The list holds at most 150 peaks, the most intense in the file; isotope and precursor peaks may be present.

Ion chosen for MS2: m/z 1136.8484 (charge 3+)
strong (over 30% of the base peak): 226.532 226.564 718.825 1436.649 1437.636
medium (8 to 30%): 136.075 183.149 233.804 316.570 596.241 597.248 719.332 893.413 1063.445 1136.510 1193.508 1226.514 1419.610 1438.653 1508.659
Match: TNHENPSINETSSYVDLAPLYGNNQEMQDK, probability 60%
Annotation: immonium Y (136.075) | b5 (596.241) | y12^2 (718.825) | y12^2 M+1 (719.332) | b8 (893.413) | y9 (1063.445) | y10 (1226.514) | y12-NH3 (1419.610) | y12 (1436.649)

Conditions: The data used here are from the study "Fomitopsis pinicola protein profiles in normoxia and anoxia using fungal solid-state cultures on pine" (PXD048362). This sample is of Fomitopsis pinicola origin. Digestion was done with trypsin. Acquisition instrument: Orbitrap Exploris 480.